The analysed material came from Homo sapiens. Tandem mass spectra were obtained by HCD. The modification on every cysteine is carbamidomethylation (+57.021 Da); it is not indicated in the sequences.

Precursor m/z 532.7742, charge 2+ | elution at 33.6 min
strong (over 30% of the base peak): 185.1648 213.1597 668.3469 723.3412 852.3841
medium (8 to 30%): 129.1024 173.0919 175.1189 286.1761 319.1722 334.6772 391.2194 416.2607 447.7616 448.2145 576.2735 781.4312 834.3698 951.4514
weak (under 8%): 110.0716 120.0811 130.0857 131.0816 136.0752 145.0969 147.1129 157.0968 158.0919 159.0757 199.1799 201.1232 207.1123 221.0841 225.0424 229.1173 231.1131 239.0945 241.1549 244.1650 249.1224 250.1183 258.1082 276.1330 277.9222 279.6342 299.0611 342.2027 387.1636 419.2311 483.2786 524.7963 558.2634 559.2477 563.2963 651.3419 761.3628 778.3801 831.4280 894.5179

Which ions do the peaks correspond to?
Imm-F at 120.0811; y1-17 at 158.0919; y1 at 175.1189; a2 at 185.1648; internal-VE-28 at 201.1232; b2 at 213.1597; internal-VE at 229.1173; internal-QE at 258.1082; internal-FQ at 276.1330; y5-18^2+ at 279.6342; y3 at 319.1722; b3 at 342.2027; y4 at 448.2145; y5-18 at 558.2634; y5-17 at 559.2477; y5 at 576.2735; y6 at 723.3412; y7-18 at 834.3698; y7 at 852.3841; y8 at 951.4514

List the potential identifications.
  LVEFQEGSR [99%]

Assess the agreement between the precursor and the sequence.
The mass error is +3.8 ppm, as the calculated m/z is 532.7722.